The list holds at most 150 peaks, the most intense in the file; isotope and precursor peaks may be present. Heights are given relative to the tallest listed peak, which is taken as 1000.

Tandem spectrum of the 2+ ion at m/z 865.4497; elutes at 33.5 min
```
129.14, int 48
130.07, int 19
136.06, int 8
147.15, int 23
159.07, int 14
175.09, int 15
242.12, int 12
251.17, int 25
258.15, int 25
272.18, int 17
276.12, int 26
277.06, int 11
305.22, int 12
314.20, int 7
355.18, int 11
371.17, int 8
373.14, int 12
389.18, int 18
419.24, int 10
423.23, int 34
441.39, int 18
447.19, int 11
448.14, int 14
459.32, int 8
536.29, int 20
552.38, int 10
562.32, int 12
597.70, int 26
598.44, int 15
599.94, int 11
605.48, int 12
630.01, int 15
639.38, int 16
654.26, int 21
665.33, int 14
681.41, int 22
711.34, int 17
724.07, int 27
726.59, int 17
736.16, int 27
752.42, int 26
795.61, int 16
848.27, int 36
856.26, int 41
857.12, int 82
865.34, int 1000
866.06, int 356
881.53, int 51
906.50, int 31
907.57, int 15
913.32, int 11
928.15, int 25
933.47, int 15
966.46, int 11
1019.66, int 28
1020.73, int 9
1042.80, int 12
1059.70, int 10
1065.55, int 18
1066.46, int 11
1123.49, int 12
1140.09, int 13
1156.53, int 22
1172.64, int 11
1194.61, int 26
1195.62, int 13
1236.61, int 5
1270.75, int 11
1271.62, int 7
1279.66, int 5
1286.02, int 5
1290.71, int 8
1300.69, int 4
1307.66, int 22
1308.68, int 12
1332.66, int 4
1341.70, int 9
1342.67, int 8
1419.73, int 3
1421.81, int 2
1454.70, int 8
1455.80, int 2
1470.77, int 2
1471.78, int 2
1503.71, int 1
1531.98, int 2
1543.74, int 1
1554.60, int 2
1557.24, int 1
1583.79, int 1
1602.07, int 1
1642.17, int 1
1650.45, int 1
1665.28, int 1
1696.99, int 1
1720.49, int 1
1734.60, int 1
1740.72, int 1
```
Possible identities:
1) MKEANHLAAVEIFEK	very high, 99%
PTMs: none
Interpreted peaks:
y1-H2O	129.14
y1	147.15
b2-H2O	242.12
y2-H2O	258.15
y2	276.12
b3-H2O	371.17
b3	389.18
y3	423.23
y4	536.29
y5	665.33
b6	711.34
y13^2	736.16
precursor-H2O^2	856.26
y8	906.50
y8 M+1	907.57
b9	966.46
y9	1019.66
y9 M+1	1020.73
b10	1065.55
b10 M+1	1066.46
y10	1156.53
b11	1194.61
b11 M+1	1195.62
y11	1270.75
y11 M+1	1271.62
a12	1279.66
b12-NH3	1290.71
b12	1307.66
b12 M+1	1308.68
y12	1341.70
y12 M+1	1342.67
b13	1454.70
b13 M+1	1455.80
y13	1470.77
y13 M+1	1471.78
b14	1583.79

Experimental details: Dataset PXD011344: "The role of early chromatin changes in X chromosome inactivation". The sample derives from Mus musculus. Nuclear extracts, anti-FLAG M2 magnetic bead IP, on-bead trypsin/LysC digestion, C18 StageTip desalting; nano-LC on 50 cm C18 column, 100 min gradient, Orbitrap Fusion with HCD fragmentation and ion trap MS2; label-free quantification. The protease here was trypsin. The measurements used Orbitrap Fusion as the mass spectrometer and HCD for fragmentation. MS2 resolution: low (0.5 m/z tolerance).